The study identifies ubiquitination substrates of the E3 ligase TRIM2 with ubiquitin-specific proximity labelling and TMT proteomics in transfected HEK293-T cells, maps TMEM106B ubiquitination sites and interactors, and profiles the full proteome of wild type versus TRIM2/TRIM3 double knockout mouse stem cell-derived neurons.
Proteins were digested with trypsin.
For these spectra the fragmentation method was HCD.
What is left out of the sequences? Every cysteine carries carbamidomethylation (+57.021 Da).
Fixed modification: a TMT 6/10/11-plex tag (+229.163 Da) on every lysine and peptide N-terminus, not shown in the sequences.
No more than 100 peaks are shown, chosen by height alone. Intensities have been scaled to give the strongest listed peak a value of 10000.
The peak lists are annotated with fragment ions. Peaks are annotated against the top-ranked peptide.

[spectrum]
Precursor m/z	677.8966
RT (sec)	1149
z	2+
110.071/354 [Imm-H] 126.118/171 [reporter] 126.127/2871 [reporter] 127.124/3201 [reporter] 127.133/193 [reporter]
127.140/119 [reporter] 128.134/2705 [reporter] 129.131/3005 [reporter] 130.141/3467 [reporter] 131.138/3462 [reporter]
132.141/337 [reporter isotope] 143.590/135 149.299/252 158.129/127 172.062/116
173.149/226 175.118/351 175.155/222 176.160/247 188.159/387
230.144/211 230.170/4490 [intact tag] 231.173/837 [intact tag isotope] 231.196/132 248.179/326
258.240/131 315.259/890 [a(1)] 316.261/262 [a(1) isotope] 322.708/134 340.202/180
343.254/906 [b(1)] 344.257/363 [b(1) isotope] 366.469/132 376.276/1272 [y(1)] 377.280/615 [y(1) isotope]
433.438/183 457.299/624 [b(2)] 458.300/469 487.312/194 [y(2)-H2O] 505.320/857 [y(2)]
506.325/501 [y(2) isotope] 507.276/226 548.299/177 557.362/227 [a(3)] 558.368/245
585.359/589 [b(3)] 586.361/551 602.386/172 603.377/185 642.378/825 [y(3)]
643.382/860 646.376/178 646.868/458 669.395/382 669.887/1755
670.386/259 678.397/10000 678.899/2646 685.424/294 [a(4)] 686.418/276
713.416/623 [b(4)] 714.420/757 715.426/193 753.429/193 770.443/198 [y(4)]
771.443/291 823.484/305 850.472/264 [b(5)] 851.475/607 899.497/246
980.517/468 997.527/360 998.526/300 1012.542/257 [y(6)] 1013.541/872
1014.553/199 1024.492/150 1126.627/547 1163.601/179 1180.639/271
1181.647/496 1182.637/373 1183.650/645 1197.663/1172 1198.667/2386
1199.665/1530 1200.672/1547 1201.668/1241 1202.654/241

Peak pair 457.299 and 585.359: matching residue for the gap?
Taking the difference yields 128.060, in agreement with glutamine (Q), residue mass 128.059.

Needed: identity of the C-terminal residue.
K (lysine).

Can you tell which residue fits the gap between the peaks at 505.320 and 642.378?
Between the peaks lies a gap of 137.058, matching histidine (H), for which the residue mass is 137.059.

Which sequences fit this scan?
LNQQHEK
Confidence: 99%

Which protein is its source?
Origin recognition complex subunit 2 (Orc2, Q60862, Mus musculus), residues 289 to 295.

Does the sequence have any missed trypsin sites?
No.

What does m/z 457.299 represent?
m/z 457.299 is b(2): the first 2 residues (LN), charge 1+.